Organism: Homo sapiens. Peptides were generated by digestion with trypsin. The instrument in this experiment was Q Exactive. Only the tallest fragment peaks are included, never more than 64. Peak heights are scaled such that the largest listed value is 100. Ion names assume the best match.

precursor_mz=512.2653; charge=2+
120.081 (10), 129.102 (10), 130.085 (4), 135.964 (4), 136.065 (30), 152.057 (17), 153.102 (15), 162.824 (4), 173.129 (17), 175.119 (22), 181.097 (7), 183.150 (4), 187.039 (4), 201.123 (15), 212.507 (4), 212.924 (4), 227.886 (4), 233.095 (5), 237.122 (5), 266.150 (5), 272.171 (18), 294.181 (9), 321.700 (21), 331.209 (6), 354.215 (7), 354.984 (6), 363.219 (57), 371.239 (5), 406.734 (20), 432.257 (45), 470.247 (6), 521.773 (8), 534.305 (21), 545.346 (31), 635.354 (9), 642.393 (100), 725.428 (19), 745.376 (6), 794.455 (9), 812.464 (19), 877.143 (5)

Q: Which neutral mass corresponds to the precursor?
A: From (m/z − 1.00728) × 2 we get 1022.516 Da.

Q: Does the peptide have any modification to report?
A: Yes. Mods: phosphorylation on T3.

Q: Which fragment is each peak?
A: {"y1": 175.119, "y3": 331.209, "y4": 432.257, "y5": 545.346, "y6": 642.393, "y6++": 321.700, "b2": 201.123, "y7-H3PO4": 725.428, "y7-H3PO4++": 363.219, "y8-H3PO4": 812.464, "y8-H3PO4++": 406.734, "a2": 173.129}

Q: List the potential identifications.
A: {"IST(+79.97)PLTGVR": 0.99}

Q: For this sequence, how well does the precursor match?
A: The theoretical value, m/z 512.2654, yields a relative error of -0.1 ppm.